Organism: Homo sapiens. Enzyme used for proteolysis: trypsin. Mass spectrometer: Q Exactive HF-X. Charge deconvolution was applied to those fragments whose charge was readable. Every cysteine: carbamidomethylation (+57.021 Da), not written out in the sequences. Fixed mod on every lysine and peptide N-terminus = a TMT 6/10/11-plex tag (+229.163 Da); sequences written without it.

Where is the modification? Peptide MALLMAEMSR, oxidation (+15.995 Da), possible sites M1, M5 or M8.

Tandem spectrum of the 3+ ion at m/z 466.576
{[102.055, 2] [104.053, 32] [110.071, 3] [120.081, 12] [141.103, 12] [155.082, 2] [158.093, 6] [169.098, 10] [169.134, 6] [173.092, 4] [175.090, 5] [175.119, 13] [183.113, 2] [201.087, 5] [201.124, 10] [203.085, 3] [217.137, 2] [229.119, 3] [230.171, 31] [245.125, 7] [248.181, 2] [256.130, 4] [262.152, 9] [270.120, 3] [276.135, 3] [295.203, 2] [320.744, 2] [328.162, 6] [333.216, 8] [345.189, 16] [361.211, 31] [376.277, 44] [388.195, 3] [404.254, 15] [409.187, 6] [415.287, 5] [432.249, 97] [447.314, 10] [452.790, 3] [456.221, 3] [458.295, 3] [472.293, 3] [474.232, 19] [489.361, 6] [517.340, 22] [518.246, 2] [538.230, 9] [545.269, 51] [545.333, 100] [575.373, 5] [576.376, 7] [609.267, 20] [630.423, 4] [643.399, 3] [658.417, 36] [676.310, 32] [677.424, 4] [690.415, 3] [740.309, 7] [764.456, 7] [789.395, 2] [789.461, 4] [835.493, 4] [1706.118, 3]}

Putting the modification on M8 matches y3 at 409.187, y4 at 538.230 and y5 at 609.267; putting it on M5 does not. ion(s): b2 at 432.249, b3 at 545.333 and b4 at 658.417 | fits: M8 | does not fit: M1. The modification resides on M8; written in full, MALLMAEM(+15.99)SR.

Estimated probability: 99%
Marked peaks:
175.119  y1
262.152  y2
409.187  y3
538.230  y4
609.267  y5
740.309  y6
361.211  b1
432.249  b2
545.333  b3
658.417  b4
789.461  b5
158.093  y1-NH3
245.125  y2-NH3
345.189  y3-CH4SO
474.232  y4-CH4SO
545.269  y5-CH4SO
676.310  y6-CH4SO
789.395  y7-CH4SO
333.216  a1
404.254  a2
517.340  a3
630.423  a4
173.092  internal AE-CO
175.090  internal MA-CO
201.087  internal AE
203.085  internal MA
102.055  imm E
104.053  imm M
230.171  intact tag